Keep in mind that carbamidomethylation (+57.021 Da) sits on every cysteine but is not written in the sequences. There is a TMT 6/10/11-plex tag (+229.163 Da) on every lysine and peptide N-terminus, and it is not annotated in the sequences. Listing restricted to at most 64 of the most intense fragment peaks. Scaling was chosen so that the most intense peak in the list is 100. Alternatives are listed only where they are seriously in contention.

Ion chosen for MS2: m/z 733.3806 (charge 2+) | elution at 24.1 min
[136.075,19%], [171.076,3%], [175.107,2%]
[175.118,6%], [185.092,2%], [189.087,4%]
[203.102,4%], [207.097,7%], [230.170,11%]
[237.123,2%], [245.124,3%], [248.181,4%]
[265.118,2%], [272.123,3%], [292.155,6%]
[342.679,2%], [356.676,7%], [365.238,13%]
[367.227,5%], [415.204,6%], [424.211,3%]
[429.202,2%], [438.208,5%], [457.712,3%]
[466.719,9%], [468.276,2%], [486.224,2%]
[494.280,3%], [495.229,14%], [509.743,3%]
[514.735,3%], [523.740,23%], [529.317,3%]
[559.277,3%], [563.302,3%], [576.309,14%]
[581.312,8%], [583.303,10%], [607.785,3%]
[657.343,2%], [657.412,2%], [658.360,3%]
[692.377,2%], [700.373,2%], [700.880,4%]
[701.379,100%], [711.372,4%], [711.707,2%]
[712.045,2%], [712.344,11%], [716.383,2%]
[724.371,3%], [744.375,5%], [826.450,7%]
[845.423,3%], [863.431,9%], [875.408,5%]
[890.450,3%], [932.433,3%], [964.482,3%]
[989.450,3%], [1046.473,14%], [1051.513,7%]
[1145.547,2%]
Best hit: GLEM(+15.99)VDGSGLSR
Confidence: very likely, 90%
Alternatives: none
PTMs: oxidation on M4
Formula: C57[13C]4H105N16[15N]O22S
Precursor mass error: +1.4 ppm
Bonds covered: 3 of 11
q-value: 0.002
Source protein: D-alanyl-D-alanine carboxypeptidase/D-alanyl-D-alanine-endopeptidase (dacB, A0ABX6NGR9)
Location: 404-415
Precursor neutral mass: 1464.747 Da
Residues whose order the peaks leave open: G1-E3, M4-D6, G7-S11
Fragment matches:
y1: 175.118
y6: 576.309
b3: 529.317
b6: 890.450
y2-NH3: 245.124
y6-NH3: 559.277
b6-CH4SO: 826.450
parent-CH4SO 2+: 701.379
parent-H2O 2+: 724.371
tag ion: 230.170

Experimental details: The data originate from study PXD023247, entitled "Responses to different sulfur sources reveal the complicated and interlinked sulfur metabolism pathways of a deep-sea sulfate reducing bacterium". The sample under study is from Oceanidesulfovibrio marinus. Sample conditions: run type: fraction series; strain: CS1; material: cells. For digestion, trypsin was used. Acquisition: HCD on Q Exactive Plus.